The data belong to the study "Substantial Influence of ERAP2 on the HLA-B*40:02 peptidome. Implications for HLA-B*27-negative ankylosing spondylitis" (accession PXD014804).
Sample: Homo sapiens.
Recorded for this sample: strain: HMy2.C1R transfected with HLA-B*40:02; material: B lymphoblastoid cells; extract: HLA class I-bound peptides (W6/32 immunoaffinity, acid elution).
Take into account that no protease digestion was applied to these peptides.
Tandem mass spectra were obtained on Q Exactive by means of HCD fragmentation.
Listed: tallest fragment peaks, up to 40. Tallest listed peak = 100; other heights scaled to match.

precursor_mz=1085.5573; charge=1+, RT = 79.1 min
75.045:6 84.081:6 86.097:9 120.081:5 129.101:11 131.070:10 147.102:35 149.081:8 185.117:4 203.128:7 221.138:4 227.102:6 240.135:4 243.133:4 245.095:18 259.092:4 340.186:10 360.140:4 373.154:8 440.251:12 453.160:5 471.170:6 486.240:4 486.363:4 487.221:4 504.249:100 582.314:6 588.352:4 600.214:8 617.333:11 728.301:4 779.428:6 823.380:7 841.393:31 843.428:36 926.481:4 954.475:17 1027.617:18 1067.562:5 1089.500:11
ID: IEPELPM[+15.9949]QL (confident)
PTMs: oxidation on M7
Precursor mass error: +2.4 ppm
Bond coverage: 4 of 8
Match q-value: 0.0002
Organism: Homo sapiens
Observed mass: 1084.550 Da
Peak labels: 86.10 imm L/I, 227.10 EP internal, 243.13 b2+, 245.10 PM[+15.9949] internal, 340.19 b3+, 373.15 PM[+15.9949]Q internal, 440.25 y4-CH4SO+, 486.24 y4-H2O+, 487.22 y4-NH3+, 504.25 y4+, 582.31 b5+, 617.33 y5+, 779.43 y7-CH4SO+, 843.43 y7+